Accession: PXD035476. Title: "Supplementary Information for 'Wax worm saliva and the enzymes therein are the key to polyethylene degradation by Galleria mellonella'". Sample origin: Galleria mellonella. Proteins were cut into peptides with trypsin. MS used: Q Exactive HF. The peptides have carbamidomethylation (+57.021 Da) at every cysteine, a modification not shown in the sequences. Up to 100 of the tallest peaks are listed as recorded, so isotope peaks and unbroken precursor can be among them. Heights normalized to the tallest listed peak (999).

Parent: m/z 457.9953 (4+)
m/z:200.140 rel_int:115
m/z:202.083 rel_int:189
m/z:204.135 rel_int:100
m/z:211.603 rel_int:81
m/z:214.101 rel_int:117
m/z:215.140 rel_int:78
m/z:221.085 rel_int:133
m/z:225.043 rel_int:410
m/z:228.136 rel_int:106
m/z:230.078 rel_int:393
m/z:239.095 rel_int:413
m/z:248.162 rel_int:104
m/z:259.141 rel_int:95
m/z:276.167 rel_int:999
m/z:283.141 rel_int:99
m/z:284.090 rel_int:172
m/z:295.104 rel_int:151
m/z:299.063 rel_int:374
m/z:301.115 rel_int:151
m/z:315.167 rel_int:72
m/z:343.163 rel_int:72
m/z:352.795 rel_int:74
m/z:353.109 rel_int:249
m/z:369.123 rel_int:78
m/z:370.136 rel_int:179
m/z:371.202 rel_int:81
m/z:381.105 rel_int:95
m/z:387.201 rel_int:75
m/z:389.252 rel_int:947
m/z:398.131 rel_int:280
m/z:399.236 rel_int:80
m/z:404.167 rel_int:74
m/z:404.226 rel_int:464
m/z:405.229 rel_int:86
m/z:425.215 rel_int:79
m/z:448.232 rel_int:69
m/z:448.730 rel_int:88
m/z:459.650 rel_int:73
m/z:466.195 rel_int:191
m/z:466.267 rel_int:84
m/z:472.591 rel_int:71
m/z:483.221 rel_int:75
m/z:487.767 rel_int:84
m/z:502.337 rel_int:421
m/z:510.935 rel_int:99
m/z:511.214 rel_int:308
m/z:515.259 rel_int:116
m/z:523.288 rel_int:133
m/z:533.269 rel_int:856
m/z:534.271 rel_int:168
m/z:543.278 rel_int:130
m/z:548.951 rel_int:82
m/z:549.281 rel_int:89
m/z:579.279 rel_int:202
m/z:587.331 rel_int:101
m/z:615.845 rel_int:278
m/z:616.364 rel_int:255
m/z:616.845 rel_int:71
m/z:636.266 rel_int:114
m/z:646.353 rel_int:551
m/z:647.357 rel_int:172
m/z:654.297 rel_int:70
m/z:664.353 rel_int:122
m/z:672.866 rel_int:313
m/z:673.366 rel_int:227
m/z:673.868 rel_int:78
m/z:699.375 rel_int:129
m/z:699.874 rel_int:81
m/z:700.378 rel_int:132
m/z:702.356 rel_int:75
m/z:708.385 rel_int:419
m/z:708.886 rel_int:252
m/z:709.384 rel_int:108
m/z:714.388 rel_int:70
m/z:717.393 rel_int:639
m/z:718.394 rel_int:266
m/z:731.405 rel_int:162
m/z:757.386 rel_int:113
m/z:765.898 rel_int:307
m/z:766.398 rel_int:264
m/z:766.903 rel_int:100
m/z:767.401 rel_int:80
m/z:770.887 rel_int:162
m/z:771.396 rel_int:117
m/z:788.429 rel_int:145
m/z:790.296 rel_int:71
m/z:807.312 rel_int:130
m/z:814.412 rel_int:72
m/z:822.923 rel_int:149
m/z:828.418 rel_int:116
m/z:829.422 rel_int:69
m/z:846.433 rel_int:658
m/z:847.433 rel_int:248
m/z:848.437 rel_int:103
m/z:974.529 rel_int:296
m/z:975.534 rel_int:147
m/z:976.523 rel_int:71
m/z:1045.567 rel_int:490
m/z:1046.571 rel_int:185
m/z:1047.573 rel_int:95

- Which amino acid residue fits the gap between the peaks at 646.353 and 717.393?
  Subtraction gives 71.040, which matches the residue mass of alanine (A) (71.037).

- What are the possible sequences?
  ALNDANGKAKEALEQTR, 0.99

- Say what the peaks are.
  - y2 +TR, 276.167
- y3 +Q, 404.226
- y4 +E, 533.269
- y5 +L, 646.353
- y6 +A, 717.393
- y7 +E, 846.433
- y8 +K, 974.529
- y8^2, 487.767
- y9 +A, 1045.567
- y9^2, 523.288
- y10^2 +K, 587.331
- y11^2 +G, 615.845
- y12^2 +N, 672.866
- y13^2 +A, 708.385
- y13^3, 472.591
- y14^2 +D, 765.898
- y14^3, 510.935
- y15^2 +N, 822.923
- y15^3, 548.951
- y2-NH3, 259.141
- y3-NH3, 387.201
- y4-H2O, 515.259
- y5-NH3^2, 315.167
- y6-H2O, 699.375
- y7-H2O, 828.418
- y12-NH3^2, 664.353
- y14-NH3^2, 757.386
- y15-NH3^2, 814.412
- KA internal, 200.140
- ND-CO internal, 202.083
- LN internal, 228.136
- ND internal, 230.078
- NDA internal, 301.115
- LND internal, 343.163
- ANGK internal, 371.202
- y3 M+1, 405.229
- y4 M+1, 534.271
- y15^3 M+1, 549.281
- y5 M+1, 647.357
- y12^2 M+1, 673.366
- y12^2 M+2, 673.868
- y13^2 M+1, 708.886
- y13^2 M+2, 709.384
- y6 M+1, 718.394
- y14^2 M+1, 766.398
- y14^2 M+2, 766.903
- y14^2 M+3, 767.401
- y7-H2O M+1, 829.422
- y7 M+1, 847.433
- y7 M+2, 848.437
- y8 M+1, 975.534
- y9 M+1, 1046.571
- y9 M+2, 1047.573

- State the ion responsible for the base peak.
  m/z 276.167 is y2: the last 2 residues (TR), charge 1+.